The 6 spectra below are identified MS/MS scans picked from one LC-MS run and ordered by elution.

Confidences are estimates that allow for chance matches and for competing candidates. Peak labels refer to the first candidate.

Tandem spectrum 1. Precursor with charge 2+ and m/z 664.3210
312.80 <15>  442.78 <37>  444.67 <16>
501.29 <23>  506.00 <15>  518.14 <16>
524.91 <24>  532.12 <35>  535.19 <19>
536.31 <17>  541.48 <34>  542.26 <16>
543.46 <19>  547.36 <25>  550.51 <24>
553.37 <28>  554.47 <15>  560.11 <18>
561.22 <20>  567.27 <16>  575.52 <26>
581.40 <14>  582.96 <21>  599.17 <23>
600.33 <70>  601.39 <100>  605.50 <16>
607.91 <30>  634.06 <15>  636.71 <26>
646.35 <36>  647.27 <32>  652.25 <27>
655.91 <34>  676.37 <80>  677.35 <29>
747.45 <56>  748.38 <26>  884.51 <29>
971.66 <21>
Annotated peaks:
y5 532.12
y7 +GS 676.37
y8 +A 747.45
y9 +H 884.51
y9^2 442.78
y10 +S 971.66
y11^2 +Q 550.51
y12^2 +D 607.91
b5 581.40
b6 +A 652.25
a5 553.37
y7+i 677.35
y8+i 748.38
Peptide call: IDQSHAGSSAQAR (0.99)
Bond coverage: 7 of 12
Neutral mass: 1326.627 Da
Residues the ladder does not order: G7-S8, S9-R13

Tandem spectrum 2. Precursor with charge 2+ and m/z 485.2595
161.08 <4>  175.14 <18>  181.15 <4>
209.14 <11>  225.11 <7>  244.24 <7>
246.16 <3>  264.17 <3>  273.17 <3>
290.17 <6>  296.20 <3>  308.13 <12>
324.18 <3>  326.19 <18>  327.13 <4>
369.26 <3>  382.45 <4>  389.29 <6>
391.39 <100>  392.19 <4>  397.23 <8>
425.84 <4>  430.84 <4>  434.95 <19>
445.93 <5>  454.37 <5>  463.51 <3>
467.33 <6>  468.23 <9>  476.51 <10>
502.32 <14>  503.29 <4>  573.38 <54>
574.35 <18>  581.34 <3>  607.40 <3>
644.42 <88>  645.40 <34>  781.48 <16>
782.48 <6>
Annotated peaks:
y1 +R 175.14
y2 +D 290.17
y3 +V 389.29
y4 +L 502.32
y5 +A 573.38
y6 +A 644.42
y7 +H 781.48
y7^2 391.39
y8^2 +S 434.95
b3 +TSH 326.19
b4 +A 397.23
b5 +A 468.23
b6 +L 581.34
y2-NH3 273.17
b3-H2O 308.13
a2 161.08
a4 369.26
precursor-H2O^2 476.51
y4+i 503.29
y5+i 574.35
y6+i 645.40
y7+i 782.48
Peptide call: TSHAALVDR (0.99)
Bond coverage: 8 of 8
Neutral mass: 968.504 Da
Residues the ladder does not order: none

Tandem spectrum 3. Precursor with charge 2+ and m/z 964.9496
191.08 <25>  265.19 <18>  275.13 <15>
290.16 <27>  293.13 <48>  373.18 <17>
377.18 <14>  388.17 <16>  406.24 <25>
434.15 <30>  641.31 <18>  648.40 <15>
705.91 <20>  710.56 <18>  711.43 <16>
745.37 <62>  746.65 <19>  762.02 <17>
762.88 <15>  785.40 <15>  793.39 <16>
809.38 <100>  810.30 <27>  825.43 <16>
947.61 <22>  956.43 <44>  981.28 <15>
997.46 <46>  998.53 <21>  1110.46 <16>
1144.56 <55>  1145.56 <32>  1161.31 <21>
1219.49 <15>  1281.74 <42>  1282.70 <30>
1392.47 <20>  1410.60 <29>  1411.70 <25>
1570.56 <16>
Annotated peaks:
y3 +TEK 377.18
y4 +G 434.15
y6 +YL 710.56
y7 +D 825.43
y9 +GD 997.46
y10 +F 1144.56
y11 +H 1281.74
y11^2 641.31
y12 +E 1410.60
y12^2 705.91
b2 +EY 293.13
b3 +I 406.24
b5 +IE 648.40
b6 +H 785.40
b10 1219.49
b2-H2O 275.13
b3-H2O 388.17
a2 265.19
precursor-H2O^2 956.43
y9+i 998.53
y10+i 1145.56
y11+i 1282.70
y12+i 1411.70
Peptide call: EYIIEHFGDDYLGTEK (0.99)
Bond coverage: 10 of 15
Neutral mass: 1927.885 Da
Residues the ladder does not order: E1-Y2, G8-D9, Y11-L12, T14-K16

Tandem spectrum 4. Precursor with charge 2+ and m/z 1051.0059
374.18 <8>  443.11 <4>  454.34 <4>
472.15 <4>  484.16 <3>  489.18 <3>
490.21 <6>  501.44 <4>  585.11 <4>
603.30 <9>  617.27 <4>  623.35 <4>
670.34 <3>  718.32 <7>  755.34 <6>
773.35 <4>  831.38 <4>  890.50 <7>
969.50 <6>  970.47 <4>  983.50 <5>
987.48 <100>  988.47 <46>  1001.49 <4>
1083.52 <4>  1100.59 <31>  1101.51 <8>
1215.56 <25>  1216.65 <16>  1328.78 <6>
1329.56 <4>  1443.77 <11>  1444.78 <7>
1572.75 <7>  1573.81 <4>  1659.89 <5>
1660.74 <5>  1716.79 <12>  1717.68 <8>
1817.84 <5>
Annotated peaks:
y3 +QAR 374.18
y4 +D 489.18
y5 +N 603.30
y8 +GTE 890.50
y9 +P 987.48
y10 +L 1100.59
y11 +D 1215.56
y12 +L 1328.78
y13 +D 1443.77
y14 +E 1572.75
y15 +S 1659.89
y16 +G 1716.79
y17 +T 1817.84
b8 773.35
b10 +LD 1001.49
y4-NH3 472.15
y9-H2O 969.50
y10-NH3 1083.52
b8-H2O 755.34
b10-H2O 983.50
a6 501.44
y9+i 988.47
y10+i 1101.51
y11+i 1216.65
y13+i 1444.78
y14+i 1573.81
y15+i 1660.74
y16+i 1717.68
Peptide call: GLLTGSEDLDLPGTENDQAR (0.99)
Bond coverage: 13 of 19
Neutral mass: 2099.997 Da
Residues the ladder does not order: G1-L3, G13-E15, Q18-R20

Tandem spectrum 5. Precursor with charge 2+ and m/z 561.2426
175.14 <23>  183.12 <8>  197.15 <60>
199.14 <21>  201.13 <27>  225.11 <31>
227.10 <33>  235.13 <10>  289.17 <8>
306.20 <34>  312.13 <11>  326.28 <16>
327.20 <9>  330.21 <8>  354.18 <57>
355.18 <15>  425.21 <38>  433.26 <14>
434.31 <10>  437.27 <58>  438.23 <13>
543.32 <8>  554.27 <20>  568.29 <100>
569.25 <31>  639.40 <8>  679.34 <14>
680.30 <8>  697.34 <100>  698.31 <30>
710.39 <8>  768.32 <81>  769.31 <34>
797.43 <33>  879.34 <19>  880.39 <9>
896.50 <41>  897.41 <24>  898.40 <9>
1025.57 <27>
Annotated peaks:
y1 +R 175.14
y2 +M 306.20
y3 +M 437.27
y4 +M 568.29
y5 +E 697.34
y6 +A 768.32
y7 +E 897.41
b2 +[Gln->pyro-Glu]-QI 225.11
b3 +E 354.18
b4 +A 425.21
b5 +E 554.27
y2-NH3 289.17
y5-H2O 679.34
y7-H2O 879.34
a2 197.15
a3 326.28
b3+i 355.18
y3+i 438.23
y4+i 569.25
y5+i 698.31
y6+i 769.31
y7+i 898.40
Peptide call: [Gln->pyro-Glu]-QIEAEMMMR (0.99)
Bond coverage: 7 of 8
Neutral mass: 1120.471 Da
Residues the ladder does not order: Q1-I2

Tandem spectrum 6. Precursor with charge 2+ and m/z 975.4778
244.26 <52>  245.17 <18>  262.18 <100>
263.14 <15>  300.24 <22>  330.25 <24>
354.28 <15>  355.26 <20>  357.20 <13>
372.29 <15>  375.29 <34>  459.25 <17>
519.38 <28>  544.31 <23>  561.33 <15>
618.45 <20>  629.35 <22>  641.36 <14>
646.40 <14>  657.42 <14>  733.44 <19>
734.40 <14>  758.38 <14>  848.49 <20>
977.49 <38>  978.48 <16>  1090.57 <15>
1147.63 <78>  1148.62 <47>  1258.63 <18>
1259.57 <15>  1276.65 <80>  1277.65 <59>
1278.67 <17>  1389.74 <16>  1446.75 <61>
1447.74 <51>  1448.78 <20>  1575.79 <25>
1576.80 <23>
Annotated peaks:
y2 +PK 244.26
y3 +Q 372.29
y4 +F 519.38
y5 +V 618.45
y6 +D 733.44
y7 +D 848.49
y8 +E 977.49
y9 +L 1090.57
y10 +G 1147.63
y11 +E 1276.65
y12 +I 1389.74
y13 +G 1446.75
y14 +E 1575.79
b2 +FN 262.18
b3 +L 375.29
b5 +EG 561.33
y3-H2O 354.28
y3-NH3 355.26
y11-H2O 1258.63
b3-H2O 357.20
b5-NH3 544.31
b6-NH3 657.42
a6 646.40
y8+i 978.48
y10+i 1148.62
y11-H2O+i 1259.57
y11+i 1277.65
y13+i 1447.74
y14+i 1576.80
Peptide call: FNLEGIEGLEDDVFQPK (0.99)
Bond coverage: 14 of 16
Neutral mass: 1948.941 Da
Residues the ladder does not order: F1-N2, P16-K17

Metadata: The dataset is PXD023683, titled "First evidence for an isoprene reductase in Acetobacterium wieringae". The digestion used trypsin. MS2 spectra: HCD, acquired on Orbitrap Fusion Lumos. The fragment scans are low resolution (about ±0.5 m/z).